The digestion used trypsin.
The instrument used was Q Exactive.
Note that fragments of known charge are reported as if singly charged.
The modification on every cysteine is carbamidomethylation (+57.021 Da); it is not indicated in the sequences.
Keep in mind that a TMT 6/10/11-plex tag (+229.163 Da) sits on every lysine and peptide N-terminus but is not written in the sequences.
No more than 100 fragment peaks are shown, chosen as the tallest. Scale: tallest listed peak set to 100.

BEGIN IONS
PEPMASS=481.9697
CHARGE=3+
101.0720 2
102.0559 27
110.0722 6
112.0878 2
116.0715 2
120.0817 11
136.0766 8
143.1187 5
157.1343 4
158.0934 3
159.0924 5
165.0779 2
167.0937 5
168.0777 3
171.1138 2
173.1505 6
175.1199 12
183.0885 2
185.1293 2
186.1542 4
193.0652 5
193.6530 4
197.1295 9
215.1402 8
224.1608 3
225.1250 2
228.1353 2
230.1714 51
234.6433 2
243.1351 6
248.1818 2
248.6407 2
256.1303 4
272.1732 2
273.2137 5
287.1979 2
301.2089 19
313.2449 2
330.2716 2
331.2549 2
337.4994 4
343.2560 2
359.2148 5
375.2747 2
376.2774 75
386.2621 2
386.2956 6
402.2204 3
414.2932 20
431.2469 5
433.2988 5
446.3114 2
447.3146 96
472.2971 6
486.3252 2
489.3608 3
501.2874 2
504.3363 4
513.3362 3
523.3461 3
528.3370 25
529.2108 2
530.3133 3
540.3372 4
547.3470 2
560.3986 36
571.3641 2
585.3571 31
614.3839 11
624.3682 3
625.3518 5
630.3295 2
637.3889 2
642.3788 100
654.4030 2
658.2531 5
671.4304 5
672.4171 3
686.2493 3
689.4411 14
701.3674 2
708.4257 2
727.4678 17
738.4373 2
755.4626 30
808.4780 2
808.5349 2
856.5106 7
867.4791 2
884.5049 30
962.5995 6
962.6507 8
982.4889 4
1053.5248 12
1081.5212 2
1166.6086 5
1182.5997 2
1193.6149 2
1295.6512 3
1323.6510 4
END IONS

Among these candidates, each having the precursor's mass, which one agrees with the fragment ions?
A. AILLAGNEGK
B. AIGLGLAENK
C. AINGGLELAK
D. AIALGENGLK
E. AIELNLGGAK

AINGGLELAK, listed as C.

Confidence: secure, 99%
Fragment matches: imm. E = 102.06; int(GL-CO) = 143.12; int(LA-CO) = 157.13; int(GL) = 171.11; int(LA) = 185.13; int(LE-CO) = 215.14; y2++ = 224.16; int(LE-H2O) = 225.13; int(IN) = 228.14; cleaved tag = 230.17; int(LE) = 243.14; a1 = 273.21; b1 = 301.21; y1 = 376.28; a2 = 386.30; b2 = 414.29; y2 = 447.31; b3 = 528.34; y3 = 560.40; b4 = 585.36; a5 = 614.38; b5-H2O = 624.37; b5-NH3 = 625.35; b5 = 642.38; y4-H2O = 671.43; y4-NH3 = 672.42; y4 = 689.44; a6 = 727.47; b6-NH3 = 738.44; b6 = 755.46; a7 = 856.51; b7-NH3 = 867.48; b7 = 884.50